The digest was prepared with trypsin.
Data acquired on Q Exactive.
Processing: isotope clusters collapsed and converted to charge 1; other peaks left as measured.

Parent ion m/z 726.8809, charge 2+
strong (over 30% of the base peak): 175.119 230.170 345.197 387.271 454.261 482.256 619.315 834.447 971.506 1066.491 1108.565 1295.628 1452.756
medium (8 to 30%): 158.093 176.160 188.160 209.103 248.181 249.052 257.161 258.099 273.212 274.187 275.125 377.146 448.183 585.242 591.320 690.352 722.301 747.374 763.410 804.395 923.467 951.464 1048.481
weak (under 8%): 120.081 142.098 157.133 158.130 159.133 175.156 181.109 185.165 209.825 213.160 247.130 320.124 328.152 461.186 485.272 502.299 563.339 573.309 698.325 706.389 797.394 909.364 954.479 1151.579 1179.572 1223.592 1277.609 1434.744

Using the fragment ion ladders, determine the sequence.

Precursor m/z 726.8809, charge 2+, neutral mass 1451.747 Da.

y series | from C-terminus | start H2O + H+ (19.018):
y1 175.119: +156.101 = R
y2 274.187: +99.068 = V
y3 387.271: +113.084 = L/I
y4 502.299: +115.028 = D
y6 706.389: +204.090 = tentatively F + G, order unknown
y7 763.410: +57.021 = G
y8 834.447: +71.037 = A
y9 971.506: +137.059 = H
y10 1108.565: +137.059 = H
Step from the last y ion to MH+: 344.19 = D with the terminal +229.16

The b ladder begins at 1.007 (a proton) and is read from the N-terminus:
b1 345.197: +344.190 = D with the terminal +229.16
b2 482.256: +137.059 = H
b3 619.315: +137.059 = H
b4 690.352: +71.037 = A
b5 747.374: +57.022 = G
b6 804.395: +57.021 = G
b7 951.464: +147.069 = F
b8 1066.491: +115.027 = D
b9 1179.572: +113.081 = L/I
Delta (MH+ - H2O - last b): 255.17 = tentatively R + V, order unknown

The peptide in the match is (+229.16)-DHHAGGFDIVR, at 1451.747 Da by calculation. Caveat: nothing in these steps tells L from I.

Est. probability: 0.99
Peak assignments: F immonium (120.081) | y1-NH3 (158.093) | y1 (175.119) | int HA-CO (181.109) | int IV-CO (185.165) | int HA (209.103) | int IV (213.160) | whole tag (230.170) | int HH-CO (247.130) | y2-NH3 (257.161) | y2 (274.187) | int HH (275.125) | int GFD (320.124) | b1 (345.197) | int GGFD (377.146) | y3 (387.271) | a2 (454.261) | b2 (482.256) | y4-NH3 (485.272) | y4 (502.299) | a3 (591.320) | b3 (619.315) | b4 (690.352) | y6 (706.389) | b5 (747.374) | y7 (763.410) | b6 (804.395) | y8 (834.447) | a7 (923.467) | b7 (951.464) | y9-NH3 (954.479) | y9 (971.506) | b8-H2O (1048.481) | b8 (1066.491) | y10 (1108.565) | a9 (1151.579) | b9 (1179.572) | parent (1452.756)